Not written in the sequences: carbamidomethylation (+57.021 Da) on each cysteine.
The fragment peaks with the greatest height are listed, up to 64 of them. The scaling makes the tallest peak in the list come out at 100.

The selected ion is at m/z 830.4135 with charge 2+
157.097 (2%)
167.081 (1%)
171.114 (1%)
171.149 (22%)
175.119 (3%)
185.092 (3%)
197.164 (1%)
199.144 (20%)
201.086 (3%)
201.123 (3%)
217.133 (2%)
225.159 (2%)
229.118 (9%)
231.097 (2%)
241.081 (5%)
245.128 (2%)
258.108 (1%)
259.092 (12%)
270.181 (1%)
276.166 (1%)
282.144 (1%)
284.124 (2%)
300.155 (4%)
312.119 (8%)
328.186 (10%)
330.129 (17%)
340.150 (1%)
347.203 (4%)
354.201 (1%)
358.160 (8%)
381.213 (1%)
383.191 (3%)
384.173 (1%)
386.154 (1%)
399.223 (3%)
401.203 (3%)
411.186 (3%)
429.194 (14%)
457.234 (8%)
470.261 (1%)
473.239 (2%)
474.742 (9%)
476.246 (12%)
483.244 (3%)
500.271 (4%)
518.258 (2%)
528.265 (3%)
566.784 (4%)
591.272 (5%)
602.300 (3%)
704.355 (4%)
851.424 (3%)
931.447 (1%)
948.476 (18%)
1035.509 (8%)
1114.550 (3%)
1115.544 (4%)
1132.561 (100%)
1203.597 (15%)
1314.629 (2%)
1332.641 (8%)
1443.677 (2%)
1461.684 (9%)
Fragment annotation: 175.119 = y1 +R, 276.166 = y2 +T, 347.203 = y3 +A, 476.246 = y4 +E, 591.272 = y5 +D, 704.355 = y6 +L, 851.424 = y7 +F, 948.476 = y8 +P, 474.742 = y8(2+), 1035.509 = y9 +S, 518.258 = y9(2+), 1132.561 = y10 +P, 566.784 = y10(2+), 1203.597 = y11 +A, 602.300 = y11(2+), 1332.641 = y12 +E, 1461.684 = y13 +E, 199.144 = b2 +VV, 328.186 = b3 +E, 528.265 = b5 +EA, 931.447 = y8-NH3, 1114.550 = y10-H2O, 1115.544 = y10-NH3, 1314.629 = y12-H2O, 1443.677 = y13-H2O, 171.149 = a2, 500.271 = a5, 157.097 = int. PS-CO, 167.081 = int. PS-H2O, 185.092 = int. PS, 201.086 = int. EA, 201.123 = int. VE-CO, 217.133 = int. PF-CO, 229.118 = int. VE, 231.097 = int. EE-CO, 241.081 = int. EE-H2O, 245.128 = int. PF, 259.092 = int. EE, 282.144 = int. PSP, 312.119 = int. EEA-H2O, 330.129 = int. EEA, 340.150 = int. VEE-H2O, 358.160 = int. VEE, 429.194 = int. VEEA, 473.239 = int. PFLD
Putative peptide: VVEEAPSPFLDEATR
Match probability: 99%
Other contenders: nothing close
Modified residues: none
Precursor mass error: -1.6 ppm
Bond coverage: 13 of 14
Protein: Propionyl-CoA carboxylase alpha chain (pccA, Q5LUF3)
Protein positions: 238-252
Taxon: Ruegeria pomeroyi
Observed mass: 1658.812 Da
Order not shown by the fragments: none

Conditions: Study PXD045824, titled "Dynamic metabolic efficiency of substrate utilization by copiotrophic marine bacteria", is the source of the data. The study's record names Alteromonas macleodii and Ruegeria pomeroyi DSS-3. Experimental condition: strain: DSS-3; material: cells; medium: acetate. Protease used: trypsin. Spectrometer: Orbitrap Fusion.